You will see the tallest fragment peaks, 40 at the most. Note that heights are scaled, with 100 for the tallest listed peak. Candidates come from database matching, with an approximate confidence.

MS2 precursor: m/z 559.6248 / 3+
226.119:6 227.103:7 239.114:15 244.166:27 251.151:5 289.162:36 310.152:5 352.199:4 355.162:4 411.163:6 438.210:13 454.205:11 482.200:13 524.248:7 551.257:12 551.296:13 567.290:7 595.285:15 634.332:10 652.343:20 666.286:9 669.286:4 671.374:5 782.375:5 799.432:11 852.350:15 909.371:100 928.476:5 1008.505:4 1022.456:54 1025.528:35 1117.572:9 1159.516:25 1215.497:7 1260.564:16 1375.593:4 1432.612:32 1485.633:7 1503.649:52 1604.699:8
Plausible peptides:
- THAQLTPEQEQGIPK (0.99)
Mods: none; Molecular formula: C72H117N21O25; Matched intensity: 27%; Taxon: Saccharomyces cerevisiae; Observed mass: 1675.853 Da; Order not shown by the fragments: T1-H2, E10-I13, P14-K15
Explained peaks: 239.114 b2; 244.166 y2; 310.152 b3; 355.162 internal PEQ; 438.210 b4; 551.296 b5; 634.332 b6-H2O; 652.343 b6; 669.286 internal PEQEQG; 671.374 y6; 799.432 y7; 928.476 y8; 1008.505 y9-NH3; 1025.528 y9

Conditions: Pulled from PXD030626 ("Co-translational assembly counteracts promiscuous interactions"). Source organism: Saccharomyces cerevisiae. Conditions of this sample: material: affinity pull-down eluate. Proteins were cut into peptides with trypsin. What were the spectra measured on? Orbitrap Fusion Lumos. The software merged each recognised isotope cluster into one peak at charge 1.